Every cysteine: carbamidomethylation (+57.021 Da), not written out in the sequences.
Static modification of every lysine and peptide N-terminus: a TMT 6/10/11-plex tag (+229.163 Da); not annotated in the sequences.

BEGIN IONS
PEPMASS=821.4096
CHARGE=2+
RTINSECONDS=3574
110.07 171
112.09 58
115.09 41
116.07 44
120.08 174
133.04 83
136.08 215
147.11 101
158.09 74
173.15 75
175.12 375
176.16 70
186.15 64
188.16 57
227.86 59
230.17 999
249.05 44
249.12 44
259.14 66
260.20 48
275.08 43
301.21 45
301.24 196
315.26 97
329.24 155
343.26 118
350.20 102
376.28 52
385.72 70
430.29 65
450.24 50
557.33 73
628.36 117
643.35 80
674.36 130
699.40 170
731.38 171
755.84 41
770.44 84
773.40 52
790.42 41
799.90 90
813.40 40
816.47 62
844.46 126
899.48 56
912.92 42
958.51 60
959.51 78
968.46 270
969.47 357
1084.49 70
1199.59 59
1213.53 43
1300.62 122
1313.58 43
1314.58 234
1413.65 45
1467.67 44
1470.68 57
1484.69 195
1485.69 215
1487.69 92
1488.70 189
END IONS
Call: VTEDGINCTFTR
Chance of being right: 0.99
Mods: only the fixed ones
Elemental formula: C66[13C]4H113N18[15N]O24S
Theoretical neutral mass: 1640.8031 Da
Mass error: +0.9 ppm
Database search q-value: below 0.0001
Protein match: Poly(A) RNA polymerase, mitochondrial (MTPAP, O46102)
Protein positions: 402-413
Species: Drosophila melanogaster
Stretches of unproven order: E3-D4, C8-T11
Assignments: cleaved tag = 230.17; y1 = 175.12; y8 = 968.46; a1 = 301.24; Imm-F = 120.08; b5 = 731.38; b1 = 329.24; b4 = 674.36; b6 = 844.46; Imm-C(cam) = 133.04; y1-NH3 = 158.09; y2-NH3 = 259.14; b2 = 430.29; a6 = 816.47; b7 = 958.51; Imm-R-NH3 = 112.09; y11 = 1313.58

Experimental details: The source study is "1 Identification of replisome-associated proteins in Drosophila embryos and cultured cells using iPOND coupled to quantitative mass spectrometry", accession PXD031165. Species: Drosophila melanogaster. EdU pulse (about 10 min) or thymidine chase (30 min), formaldehyde fixation, click biotinylation, streptavidin capture; trypsin digestion, TMT10plex labelling, MudPIT LC-MS/MS on Exploris 480 (embryos) or Q Exactive HF (S2 cells), Proteome Discoverer search results. Recorded for this sample: extract: iPOND streptavidin pull-down of EdU-labelled nascent chromatin; multiplexed conditions: EdU pulse and thymidine chase replicates. Enzymatic digestion was performed using trypsin. Fragmentation method: HCD.